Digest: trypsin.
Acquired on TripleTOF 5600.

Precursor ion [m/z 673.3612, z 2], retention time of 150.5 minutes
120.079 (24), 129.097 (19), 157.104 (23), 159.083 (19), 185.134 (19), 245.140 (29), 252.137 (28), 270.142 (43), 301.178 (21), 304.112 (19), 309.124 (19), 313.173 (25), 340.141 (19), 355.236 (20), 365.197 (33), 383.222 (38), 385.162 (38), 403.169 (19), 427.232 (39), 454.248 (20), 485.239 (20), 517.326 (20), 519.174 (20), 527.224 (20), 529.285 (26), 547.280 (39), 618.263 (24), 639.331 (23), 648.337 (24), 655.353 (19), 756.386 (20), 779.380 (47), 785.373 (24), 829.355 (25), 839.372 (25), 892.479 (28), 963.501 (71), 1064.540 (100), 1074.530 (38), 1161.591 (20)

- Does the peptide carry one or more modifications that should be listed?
  Modifications to report: none.

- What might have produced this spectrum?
  IAPTAIMTDWVK - almost certain

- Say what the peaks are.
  {"270.142": "APT internal", "383.222": "b4", "529.285": "y4-H2O", "547.280": "y4", "648.337": "y5", "779.380": "y6", "963.501": "y8", "1064.540": "y9", "1161.591": "y10"}

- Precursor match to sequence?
  The error is -2.5 ppm relative to the theoretical m/z of 673.3629.

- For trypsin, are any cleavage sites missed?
  None present.

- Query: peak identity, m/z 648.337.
  What appears at m/z 648.337 is y5, namely the last 5 residues (TDWVK), charge 1+.

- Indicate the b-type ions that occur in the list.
  b4.